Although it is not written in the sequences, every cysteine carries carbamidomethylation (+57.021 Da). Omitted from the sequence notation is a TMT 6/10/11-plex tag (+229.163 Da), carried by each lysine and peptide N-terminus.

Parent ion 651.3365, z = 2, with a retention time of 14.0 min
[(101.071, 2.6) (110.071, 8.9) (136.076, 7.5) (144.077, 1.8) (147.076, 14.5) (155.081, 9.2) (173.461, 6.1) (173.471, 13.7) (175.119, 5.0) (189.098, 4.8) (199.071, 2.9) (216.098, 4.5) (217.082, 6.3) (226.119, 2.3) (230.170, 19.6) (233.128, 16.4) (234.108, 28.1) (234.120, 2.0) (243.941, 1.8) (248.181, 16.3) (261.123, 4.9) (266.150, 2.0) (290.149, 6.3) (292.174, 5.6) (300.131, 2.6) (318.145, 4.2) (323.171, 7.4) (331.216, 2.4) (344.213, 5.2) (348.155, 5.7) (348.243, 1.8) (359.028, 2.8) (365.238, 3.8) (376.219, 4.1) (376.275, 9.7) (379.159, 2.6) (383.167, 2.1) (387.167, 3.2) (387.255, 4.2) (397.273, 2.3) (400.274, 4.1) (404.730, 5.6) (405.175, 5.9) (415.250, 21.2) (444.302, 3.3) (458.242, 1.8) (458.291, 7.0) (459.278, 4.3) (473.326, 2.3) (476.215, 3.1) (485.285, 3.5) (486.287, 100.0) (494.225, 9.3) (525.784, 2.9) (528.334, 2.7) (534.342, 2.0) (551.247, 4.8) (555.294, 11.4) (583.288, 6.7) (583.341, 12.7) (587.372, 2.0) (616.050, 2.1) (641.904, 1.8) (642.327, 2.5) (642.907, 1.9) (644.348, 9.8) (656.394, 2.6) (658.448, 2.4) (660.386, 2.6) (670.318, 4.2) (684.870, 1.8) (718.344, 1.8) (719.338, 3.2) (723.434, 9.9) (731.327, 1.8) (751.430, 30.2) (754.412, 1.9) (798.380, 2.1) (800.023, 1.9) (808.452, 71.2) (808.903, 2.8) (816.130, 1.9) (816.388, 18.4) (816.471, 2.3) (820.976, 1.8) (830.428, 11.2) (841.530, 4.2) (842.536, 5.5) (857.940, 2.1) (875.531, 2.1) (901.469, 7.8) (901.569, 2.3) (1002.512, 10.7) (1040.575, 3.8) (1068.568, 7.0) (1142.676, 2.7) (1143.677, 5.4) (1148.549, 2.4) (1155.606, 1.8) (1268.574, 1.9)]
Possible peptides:
  NAAPPAGPYSQ (prob. 99%)
Monoisotopic mass: 1300.6615 Da; Share of listed intensity explained: 64%; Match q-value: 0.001; From protein: Uncharacterized protein (CTHT_0059590, G0SET0); Protein positions: 10-20; Taxon: Chaetomium thermophilum; Neutral mass: 1300.658 Da; Specificity: one end was not made by the enzyme; Order taken from the database: P5-A6, P8-Y9
Ions assigned: {"147.076": "y1", "234.108": "y2", "494.225": "y4", "551.247": "y5", "719.338": "y7", "816.388": "y8", "344.213": "b1", "415.250": "b2", "486.287": "b3", "583.341": "b4", "751.430": "b6", "808.452": "b7", "1068.568": "b9", "1155.606": "b10", "216.098": "y2-H2O", "217.082": "y2-NH3", "379.159": "y3-H2O", "476.215": "y4-H2O", "798.380": "y8-H2O", "387.255": "a2", "458.291": "a3", "723.434": "a6", "1040.575": "a9", "642.327": "prec-H2O++", "155.081": "internal GP", "226.119": "internal PAG", "233.128": "internal PY-CO", "261.123": "internal PY", "266.150": "internal APP", "318.145": "internal GPY", "323.171": "internal PPAG", "348.155": "internal PYS", "405.175": "internal GPYS", "583.288": "internal PPAGPY", "101.071": "Imm-Q", "136.076": "Imm-Y", "230.170": "cleaved tag"}

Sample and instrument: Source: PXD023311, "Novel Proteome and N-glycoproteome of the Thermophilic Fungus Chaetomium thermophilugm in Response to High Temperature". Sample: Thermochaetoides thermophila. Conditions of this sample: strain: CGMCC 3.17990; material: mycelium; medium: CCM medium; time: 3 days growth; temperature: 30, 50 and 55 °C mixed in one TMT set; fraction: 15. Proteolysis was carried out with trypsin. The measurements used Q Exactive Plus as the mass spectrometer and HCD for fragmentation.